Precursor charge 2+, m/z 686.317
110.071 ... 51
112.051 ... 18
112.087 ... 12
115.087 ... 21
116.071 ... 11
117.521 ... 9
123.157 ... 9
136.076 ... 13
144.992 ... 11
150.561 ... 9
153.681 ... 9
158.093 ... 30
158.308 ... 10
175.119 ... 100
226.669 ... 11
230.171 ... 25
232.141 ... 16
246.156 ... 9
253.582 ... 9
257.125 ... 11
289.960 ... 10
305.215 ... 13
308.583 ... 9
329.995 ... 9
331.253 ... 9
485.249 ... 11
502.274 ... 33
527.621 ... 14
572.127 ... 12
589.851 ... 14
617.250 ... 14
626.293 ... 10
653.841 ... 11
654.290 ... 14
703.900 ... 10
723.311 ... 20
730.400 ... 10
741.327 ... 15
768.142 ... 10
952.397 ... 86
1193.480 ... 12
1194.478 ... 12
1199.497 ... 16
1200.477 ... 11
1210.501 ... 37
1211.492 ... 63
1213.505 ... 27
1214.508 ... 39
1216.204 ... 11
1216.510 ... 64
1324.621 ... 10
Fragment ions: 175.119 y1+, 246.156 y2+, 502.274 y4+, 952.397 y8+, 654.290 b3+, 741.327 b4+, 158.093 y1-NH3+, 485.249 y4-NH3+, 723.311 b4-H2O+, 626.293 a3+, 112.087 Imm-R-NH3, 305.215 tag ion
ID: (tmtpro)-DCMSEQQAR 0.99
Bond coverage: 6 of 8
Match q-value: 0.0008
Source protein: Cytochrome c oxidase assembly factor 4 homolog, mitochondrial (COA4, Q9NYJ1)
Precursor neutral mass: 1370.619 Da

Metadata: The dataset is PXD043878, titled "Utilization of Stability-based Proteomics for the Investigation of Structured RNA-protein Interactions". Source organism: Homo sapiens. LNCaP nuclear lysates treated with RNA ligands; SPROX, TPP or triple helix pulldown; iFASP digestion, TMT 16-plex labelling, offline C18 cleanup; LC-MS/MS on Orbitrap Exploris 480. Experimental condition: strain: LNCaP; material: nuclear lysate. Protein digestion was performed with trypsin. Setup: Orbitrap Exploris 480, HCD.